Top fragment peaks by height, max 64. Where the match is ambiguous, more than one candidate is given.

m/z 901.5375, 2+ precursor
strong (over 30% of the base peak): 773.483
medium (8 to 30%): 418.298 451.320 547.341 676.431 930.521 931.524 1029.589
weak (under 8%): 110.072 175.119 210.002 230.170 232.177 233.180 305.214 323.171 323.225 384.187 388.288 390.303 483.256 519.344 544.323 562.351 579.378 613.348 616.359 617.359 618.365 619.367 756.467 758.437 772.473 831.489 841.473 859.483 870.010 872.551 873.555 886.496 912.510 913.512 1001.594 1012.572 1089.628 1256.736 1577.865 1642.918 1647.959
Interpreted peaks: 773.483 = y4 | 547.341 = b2 | 1029.589 = b7 | 418.298 = b1 | 676.431 = y3 | 451.320 = y1 | 930.521 = b6 | 305.214 = whole tag | 859.483 = b5 | 390.303 = a1 | 1001.594 = a7 | 579.378 = y2 | 758.437 = b4 | 519.344 = a2 | 619.367 = y9-H2O++ | 562.351 = y2-NH3 | 1012.572 = b7-NH3 | 912.510 = b6-H2O | 872.551 = y5 | 384.187 = internal PNTA | 323.171 = internal PPQ | 841.473 = b5-H2O | 483.256 = internal PNTAV | 831.489 = a5
Putative peptide: [+304.2071]-IEPNTAVPPQK[+304.2071] (firm, 99%)
Error: +0.5 ppm | Protein: Presequence protease, mitochondrial (PITRM1, A0A9F5J351)

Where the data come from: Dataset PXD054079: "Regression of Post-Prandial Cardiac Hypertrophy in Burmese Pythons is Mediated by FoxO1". The biological material was derived from Python bivittatus. The sample: material: heart ventricle tissue; mixed: pooled feeding timepoints (TMT multiplex). enzyme=trypsin. Note that the instrument was Q Exactive HF-X. Processing: isotope clusters collapsed and converted to charge 1; other peaks left as measured.